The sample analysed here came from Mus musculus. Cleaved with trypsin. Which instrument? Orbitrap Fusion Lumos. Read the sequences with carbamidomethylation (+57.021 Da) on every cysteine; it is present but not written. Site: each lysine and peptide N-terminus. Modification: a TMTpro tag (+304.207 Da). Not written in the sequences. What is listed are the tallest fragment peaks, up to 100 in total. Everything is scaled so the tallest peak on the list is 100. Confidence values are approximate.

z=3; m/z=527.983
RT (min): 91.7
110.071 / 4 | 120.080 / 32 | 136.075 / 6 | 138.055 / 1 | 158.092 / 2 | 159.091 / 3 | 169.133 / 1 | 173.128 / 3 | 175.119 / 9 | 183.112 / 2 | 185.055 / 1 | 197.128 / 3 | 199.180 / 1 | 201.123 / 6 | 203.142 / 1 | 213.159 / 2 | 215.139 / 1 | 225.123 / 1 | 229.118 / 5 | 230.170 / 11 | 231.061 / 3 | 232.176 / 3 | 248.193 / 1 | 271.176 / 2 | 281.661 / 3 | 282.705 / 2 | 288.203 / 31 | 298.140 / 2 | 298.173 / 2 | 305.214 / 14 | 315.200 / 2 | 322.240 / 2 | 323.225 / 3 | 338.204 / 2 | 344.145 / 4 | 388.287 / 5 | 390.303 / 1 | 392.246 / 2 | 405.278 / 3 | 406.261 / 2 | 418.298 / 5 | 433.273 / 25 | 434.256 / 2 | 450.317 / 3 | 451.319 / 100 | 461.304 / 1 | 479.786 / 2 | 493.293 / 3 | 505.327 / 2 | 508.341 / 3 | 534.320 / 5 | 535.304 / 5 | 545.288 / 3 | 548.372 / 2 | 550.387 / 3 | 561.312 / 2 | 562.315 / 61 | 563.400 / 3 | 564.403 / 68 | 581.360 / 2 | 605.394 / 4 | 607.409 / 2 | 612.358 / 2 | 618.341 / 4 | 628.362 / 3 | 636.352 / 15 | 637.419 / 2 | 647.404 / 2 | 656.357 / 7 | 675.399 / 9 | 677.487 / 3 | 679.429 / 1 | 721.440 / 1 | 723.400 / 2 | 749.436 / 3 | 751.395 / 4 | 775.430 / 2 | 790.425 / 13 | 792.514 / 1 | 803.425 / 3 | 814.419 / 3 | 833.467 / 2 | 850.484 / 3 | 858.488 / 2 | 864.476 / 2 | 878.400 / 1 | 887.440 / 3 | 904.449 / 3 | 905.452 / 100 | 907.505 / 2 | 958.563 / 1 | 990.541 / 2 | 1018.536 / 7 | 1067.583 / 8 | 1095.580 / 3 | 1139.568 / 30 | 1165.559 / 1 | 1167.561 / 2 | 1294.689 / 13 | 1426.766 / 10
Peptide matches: {"QELDDILK": 0.99}
Modifications: only the fixed ones
Cleavages seen: 7 of 7
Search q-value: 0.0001
Assigned peaks:
201.123 internal LD-CO
229.118 internal LD
231.061 internal DD
282.705 y2²⁺
305.214 intact tag
344.145 internal LDD
405.278 a1
433.273 b1
451.319 y1
534.320 a2
545.288 b2-NH3
562.315 b2
564.403 y2
647.404 a3
675.399 b3
677.487 y3
790.425 b4
792.514 y4
887.440 b5-H2O
905.452 b5
990.541 a6
1018.536 b6